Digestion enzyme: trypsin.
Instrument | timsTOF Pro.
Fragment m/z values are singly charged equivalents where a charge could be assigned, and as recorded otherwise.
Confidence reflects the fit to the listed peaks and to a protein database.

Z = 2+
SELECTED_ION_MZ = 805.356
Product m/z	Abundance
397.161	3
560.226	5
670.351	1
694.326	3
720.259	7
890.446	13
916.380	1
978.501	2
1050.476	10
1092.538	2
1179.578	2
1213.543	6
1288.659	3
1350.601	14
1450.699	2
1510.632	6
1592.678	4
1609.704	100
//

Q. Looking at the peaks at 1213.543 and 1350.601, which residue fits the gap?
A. Observed 137.058, residue mass 137.059, matched to histidine (H).

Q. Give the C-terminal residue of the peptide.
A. Arginine [R].

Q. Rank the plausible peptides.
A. VC[Carbamidomethyl]HYC[Carbamidomethyl]PVGNYQGR
Confidence in the match: very strong, 99%

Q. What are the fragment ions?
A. 397.161 -> b3 | 560.226 -> b4 | 694.326 -> y6 | 720.259 -> b5 | 890.446 -> y8 | 916.380 -> b7 | 1050.476 -> y9 | 1213.543 -> y10 | 1350.601 -> y11 | 1510.632 -> y12 | 1609.704 -> precursor

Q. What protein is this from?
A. Cysteine-rich secretory protein 1 (Crisp1, Q03401), residues 167 to 179.

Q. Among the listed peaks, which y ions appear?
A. y6, y8, y9, y10, y11 and y12.

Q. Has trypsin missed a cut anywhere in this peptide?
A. Zero missed sites.

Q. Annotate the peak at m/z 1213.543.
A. The ion at m/z 1213.543 is y10, corresponding to the last 10 residues (YCPVGNYQGR), charge 1+.